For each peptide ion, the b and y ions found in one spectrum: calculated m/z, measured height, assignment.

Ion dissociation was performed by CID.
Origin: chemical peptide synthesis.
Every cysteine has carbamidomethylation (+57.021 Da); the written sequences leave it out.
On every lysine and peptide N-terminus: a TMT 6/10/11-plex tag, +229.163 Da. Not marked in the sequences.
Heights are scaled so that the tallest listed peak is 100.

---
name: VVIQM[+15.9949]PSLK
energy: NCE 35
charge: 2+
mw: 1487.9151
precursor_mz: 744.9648
masses: [329.239,376.276,428.307,489.360,541.391,576.392,580.849,669.450,673.445,816.485,820.480,913.538,948.539,1000.570,1061.623,1113.654,1160.691]
heights: [36,23,47,7,44,5,1,55,100,40,20,1,19,3,23,10,24]
assignment: ["b1","y1","b2","y2","b3","y3","y8++","b4","y4","b5","y5","b6","y6","b7","y7","b8","y8"]

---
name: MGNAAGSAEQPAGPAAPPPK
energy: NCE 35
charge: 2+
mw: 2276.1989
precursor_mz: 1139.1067
masses: [376.276,473.328,532.275,570.381,603.312,667.434,674.349,731.371,738.471,809.508,818.403,889.440,906.561,963.582,1018.482,1034.620,1146.541,1243.594,1259.731,1314.631,1371.652,1388.774,1459.811,1539.742,1603.864,1610.779,1674.901,1707.832]
heights: [9,17,4,19,4,100,5,2,8,1,5,7,7,8,20,2,19,1,2,10,10,2,1,10,2,65,2,2]
assignment: ["y1","y2","b3","y3","b4","y4","b5","b6","y5","y6","b7","b8","y7","y8","b9","y9","b10","b11","y11","b12","b13","y12","y13","b15","y15","b16","y16","b17"]

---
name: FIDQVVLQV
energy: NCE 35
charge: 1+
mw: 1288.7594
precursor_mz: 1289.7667
masses: [377.239,490.323,605.350,733.408,832.477,931.545,1044.629,1172.688]
heights: [2,5,46,31,65,98,98,100]
assignment: ["b1","b2","b3","b4","b5","b6","b7","b8"]